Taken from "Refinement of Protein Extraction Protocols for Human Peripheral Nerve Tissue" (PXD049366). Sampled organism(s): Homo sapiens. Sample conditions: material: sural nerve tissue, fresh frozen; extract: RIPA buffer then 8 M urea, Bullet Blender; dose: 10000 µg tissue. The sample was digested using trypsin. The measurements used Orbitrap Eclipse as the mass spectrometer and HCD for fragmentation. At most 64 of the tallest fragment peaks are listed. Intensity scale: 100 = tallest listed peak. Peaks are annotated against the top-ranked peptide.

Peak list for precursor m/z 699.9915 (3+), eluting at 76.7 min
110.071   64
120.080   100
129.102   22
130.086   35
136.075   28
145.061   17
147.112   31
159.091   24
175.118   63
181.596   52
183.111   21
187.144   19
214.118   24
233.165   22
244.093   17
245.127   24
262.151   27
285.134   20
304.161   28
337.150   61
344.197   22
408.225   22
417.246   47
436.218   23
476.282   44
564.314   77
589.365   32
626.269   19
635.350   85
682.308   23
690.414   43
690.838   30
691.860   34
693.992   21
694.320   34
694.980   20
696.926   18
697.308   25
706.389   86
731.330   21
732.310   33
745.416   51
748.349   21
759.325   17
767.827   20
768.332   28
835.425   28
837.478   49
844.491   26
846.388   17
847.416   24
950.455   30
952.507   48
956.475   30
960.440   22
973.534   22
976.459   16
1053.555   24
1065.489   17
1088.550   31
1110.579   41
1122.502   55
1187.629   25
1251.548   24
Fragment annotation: y1 +R at 175.118, y2 +E at 304.161, y3 +L at 417.246, y4 +F at 564.314, y5 +A at 635.350, y6 +A at 706.389, y7 +E at 835.425, y8 +D at 950.455, y9 +D at 1065.489, y10 +G at 1122.502, y11 +E at 1251.548, y11^2 at 626.269, b7 at 748.349, b8 +V at 847.416, b9 +E at 976.459, b7-17 at 731.330, precursor-18^3 at 693.992, precursor-17^3 at 694.320, Imm-F at 120.080
Matches:
1) TTTTNTQVEGDDEAAFLER	99%
Modified residues: none
Formula: C86H136N24O37
Error: +1.4 ppm
Matched intensity: 38%
Backbone bonds with an ion: 12 of 18
Protein's organism: Homo sapiens
Measured neutral mass: 2096.953 Da
Order taken from the database: T1-Q7